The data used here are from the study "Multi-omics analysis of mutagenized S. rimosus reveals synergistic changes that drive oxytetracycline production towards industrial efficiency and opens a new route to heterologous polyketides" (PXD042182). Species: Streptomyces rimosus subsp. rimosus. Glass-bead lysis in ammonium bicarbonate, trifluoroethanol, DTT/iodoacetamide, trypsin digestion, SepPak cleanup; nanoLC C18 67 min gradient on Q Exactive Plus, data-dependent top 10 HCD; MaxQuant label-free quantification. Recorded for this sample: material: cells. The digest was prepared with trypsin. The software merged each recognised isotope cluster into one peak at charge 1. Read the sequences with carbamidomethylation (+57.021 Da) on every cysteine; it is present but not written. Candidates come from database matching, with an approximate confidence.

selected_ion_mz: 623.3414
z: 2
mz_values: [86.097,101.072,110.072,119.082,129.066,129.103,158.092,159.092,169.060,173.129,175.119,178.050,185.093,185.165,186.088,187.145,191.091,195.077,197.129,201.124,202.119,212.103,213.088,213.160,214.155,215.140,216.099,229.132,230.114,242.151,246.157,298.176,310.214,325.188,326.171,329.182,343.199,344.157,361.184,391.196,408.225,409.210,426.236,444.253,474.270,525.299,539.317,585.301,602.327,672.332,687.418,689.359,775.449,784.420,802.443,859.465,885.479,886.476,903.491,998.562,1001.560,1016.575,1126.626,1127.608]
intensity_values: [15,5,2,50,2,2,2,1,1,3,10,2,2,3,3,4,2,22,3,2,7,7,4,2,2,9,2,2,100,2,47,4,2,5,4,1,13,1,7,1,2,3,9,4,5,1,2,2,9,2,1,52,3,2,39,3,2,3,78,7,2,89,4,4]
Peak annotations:
ion	m/z
y1	175.12
y2	246.16
y3	361.18
y4	474.27
y5	602.33
y6	689.36
y7	802.44
y8	903.49
y9	1016.58
b2	230.11
b3	343.20
y1-17	158.09
y2-17	229.13
y3-17	344.16
y5-17	585.30
y6-17	672.33
y8-18	885.48
y9-18	998.56
y10-18	1126.63
y10-17	1127.61
b2-18	212.10
b2-17	213.09
b3-18	325.19
b3-17	326.17
b4-18	426.24
b5-18	539.32
a2	202.12
int LS-28	173.13
int LT-28	187.15
int LT-18	197.13
int LS	201.12
int QL-28	214.16
int LT	215.14
int SQ	216.10
int QL	242.15
int LSQ	329.18
immonium L/I	86.10
immonium Q	101.07
ID: TQLTLSQIDAR
Match confidence: very strong, 99%
Modified residues: none; Formula: C52H92N16O19; Calculated monoisotopic mass: 1244.6725 Da; Backbone bonds with an ion: 9 of 10; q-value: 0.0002; From protein: D-glycero-alpha-D-manno-heptose 1-phosphate guanylyltransferase (hddC2, A0ABY3ZGF4); Protein's organism: Streptomyces rimosus; Order not shown by the fragments: T1-Q2